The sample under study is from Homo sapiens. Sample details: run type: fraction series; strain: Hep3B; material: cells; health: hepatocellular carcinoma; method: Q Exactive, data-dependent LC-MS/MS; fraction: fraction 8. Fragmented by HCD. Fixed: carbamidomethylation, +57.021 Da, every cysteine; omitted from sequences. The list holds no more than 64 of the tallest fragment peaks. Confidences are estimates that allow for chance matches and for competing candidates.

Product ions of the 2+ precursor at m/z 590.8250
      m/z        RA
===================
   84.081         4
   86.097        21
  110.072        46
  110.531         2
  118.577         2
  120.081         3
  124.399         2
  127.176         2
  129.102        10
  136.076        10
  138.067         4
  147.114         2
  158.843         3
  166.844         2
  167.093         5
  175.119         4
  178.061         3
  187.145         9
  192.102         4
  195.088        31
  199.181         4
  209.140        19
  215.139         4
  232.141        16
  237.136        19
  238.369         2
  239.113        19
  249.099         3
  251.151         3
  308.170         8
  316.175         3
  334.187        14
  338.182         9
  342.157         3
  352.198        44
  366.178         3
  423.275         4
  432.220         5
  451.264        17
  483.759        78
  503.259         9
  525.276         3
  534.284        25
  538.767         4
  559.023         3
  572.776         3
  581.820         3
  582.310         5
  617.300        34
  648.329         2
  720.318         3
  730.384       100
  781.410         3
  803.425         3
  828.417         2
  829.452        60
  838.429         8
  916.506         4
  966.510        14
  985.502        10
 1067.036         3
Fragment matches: y1 +R (175.119); y2 +G (232.141); y4 +AE (432.220); y5 +A (503.259); y6 +N (617.300); y7 +L (730.384); y8 +V (829.452); y9 +H (966.510); y9++ (483.759); y10++ +T (534.284); b2 +IT (215.139); b3 +H (352.198); b4 +V (451.264); y10-H2O++ (525.276); b3-H2O (334.187); a2 (187.145); parent-H2O++ (581.820); parent-NH3++ (582.310); int(HV-CO) (209.140); int(HV) (237.136); int(TH) (239.113); int(THV) (338.182); Imm-L/I (86.097); Imm-H (110.072)
Proposed peptide: ITHVLNAAEGR - 99%
Mods: none; Chemical formula: C50H85N17O16; Monoisotopic mass: 1179.6360 Da; Precursor error: -0.5 ppm; Measured neutral mass: 1179.635 Da
Likely interfering peptide: GHFGPIHCVR (2+), giving b2 (195.088); b3 (342.157); y6 (781.410); y7 (838.429); y8 (985.502)